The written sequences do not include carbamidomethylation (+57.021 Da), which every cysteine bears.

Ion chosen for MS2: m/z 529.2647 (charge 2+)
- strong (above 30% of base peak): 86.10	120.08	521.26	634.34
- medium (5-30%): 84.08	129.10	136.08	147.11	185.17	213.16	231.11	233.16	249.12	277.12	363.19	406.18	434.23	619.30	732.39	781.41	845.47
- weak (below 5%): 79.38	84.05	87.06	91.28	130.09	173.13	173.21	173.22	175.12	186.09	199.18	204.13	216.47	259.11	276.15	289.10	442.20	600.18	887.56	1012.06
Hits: {"EFFLSASEK": "99%"}
PTMs: none
Molecular formula: C49H72N10O16
Error: +2.0 ppm
Matched intensity: 73%
Bonds covered: 7 of 8
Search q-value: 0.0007
Precursor neutral mass: 1056.515 Da
Residues whose order the peaks leave open: E1-F2
Fragment ions:
ion	m/z
Imm-E-H2O	84.05
Imm-K-NH3	84.08
Imm-L/I	86.10
Imm-F	120.08
y1-H2O	129.10
y1-NH3	130.09
y1	147.11
a2	249.12
b2-H2O	259.11
y2	276.15
b2	277.12
y3	363.19
b3-H2O	406.18
y4	434.23
y5	521.26
y6	634.34
y7	781.41

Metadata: Sample: Paramecium tetraurelia. Digestion was done with trypsin. Instrument for these spectra: timsTOF Pro 2.